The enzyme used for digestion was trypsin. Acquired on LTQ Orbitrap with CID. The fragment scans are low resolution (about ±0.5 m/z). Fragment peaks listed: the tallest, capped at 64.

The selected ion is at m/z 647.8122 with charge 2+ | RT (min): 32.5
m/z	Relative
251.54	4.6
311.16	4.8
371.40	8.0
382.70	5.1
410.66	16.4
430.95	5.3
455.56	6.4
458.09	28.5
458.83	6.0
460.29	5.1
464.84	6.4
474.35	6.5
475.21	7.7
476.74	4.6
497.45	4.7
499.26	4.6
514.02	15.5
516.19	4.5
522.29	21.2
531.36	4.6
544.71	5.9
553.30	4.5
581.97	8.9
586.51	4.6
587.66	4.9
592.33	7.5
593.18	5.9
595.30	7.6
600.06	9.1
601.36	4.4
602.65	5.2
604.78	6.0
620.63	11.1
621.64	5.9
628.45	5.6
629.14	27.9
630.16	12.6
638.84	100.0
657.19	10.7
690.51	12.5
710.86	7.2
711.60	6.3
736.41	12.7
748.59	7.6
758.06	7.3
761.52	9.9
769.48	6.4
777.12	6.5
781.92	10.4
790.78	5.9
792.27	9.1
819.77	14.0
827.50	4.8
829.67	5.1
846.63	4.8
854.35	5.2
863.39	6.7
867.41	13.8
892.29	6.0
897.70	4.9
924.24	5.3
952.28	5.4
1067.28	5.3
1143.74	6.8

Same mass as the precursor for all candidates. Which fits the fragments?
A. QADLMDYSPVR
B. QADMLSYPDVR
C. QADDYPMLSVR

A. Matched b and y ions per candidate: 7 for A, 1 for B and 3 for C.

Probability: 98%
Annotation: {"y3": 371.40, "y4": 458.09, "precursor-H2O²⁺": 638.84, "b6-NH3": 657.19, "y6": 736.41, "y7": 867.41}